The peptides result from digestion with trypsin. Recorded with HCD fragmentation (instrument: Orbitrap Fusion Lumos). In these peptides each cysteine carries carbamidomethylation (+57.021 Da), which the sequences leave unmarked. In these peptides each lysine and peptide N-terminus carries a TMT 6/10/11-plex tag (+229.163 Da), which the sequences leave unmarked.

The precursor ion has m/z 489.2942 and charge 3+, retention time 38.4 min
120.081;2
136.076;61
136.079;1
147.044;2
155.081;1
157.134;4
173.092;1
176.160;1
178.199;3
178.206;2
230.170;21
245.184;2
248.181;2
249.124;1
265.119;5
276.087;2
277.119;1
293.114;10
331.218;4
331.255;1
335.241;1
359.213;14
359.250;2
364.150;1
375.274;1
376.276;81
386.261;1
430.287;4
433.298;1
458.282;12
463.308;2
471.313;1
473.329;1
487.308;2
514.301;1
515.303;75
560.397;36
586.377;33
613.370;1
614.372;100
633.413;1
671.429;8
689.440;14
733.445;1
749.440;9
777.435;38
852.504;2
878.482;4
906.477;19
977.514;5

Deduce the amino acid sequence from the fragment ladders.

For the precursor at m/z 489.2942 in charge state 3+, the neutral mass is 1464.861 Da.

y ladder (C-terminus first), start = water + proton (19.018):
y1 376.276: +357.258 = K(+229.16)
y3 560.397: +184.121 = a gap that fits A + L/I (order open)
y4 689.440: +129.043 = E
y5 852.504: +163.064 = Y
The gap from the last y ion to the whole peptide (MH+) is 613.36, which corresponds to a gap of unknown composition

Start at 1.007 (a proton) and follow the b series from the N-terminus:
b1 359.213: +358.206 = E with the terminal +229.16
b2 458.282: +99.069 = V
b3 515.303: +57.021 = G
b4 614.372: +99.069 = V
b5 777.435: +163.063 = Y
b6 906.477: +129.042 = E
b7 977.514: +71.037 = A
The last b ion falls 470.34 short of MH+ minus water, which corresponds to a gap that fits K(+229.16) + L/I (order open)

The complement of y 376.276 lies 113.09 from b 977.514: L/I

Sequence matched: EVGVYEALK (theoretical mass 1464.859 Da). Caveat: nothing in these steps tells L from I.

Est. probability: 99%
Labelled peaks: 376.28 (y1) | 245.18 (y2(2+)) | 560.40 (y3) | 689.44 (y4) | 852.50 (y5) | 359.21 (b1) | 458.28 (b2) | 515.30 (b3) | 614.37 (b4) | 777.44 (b5) | 906.48 (b6) | 977.51 (b7) | 359.25 (y1-NH3) | 671.43 (y4-H2O) | 331.22 (a1) | 430.29 (a2) | 487.31 (a3) | 586.38 (a4) | 749.44 (a5) | 878.48 (a6) | 265.12 (int YE-CO) | 293.11 (int YE) | 364.15 (int YEA) | 136.08 (Imm-Y) | 230.17 (whole tag)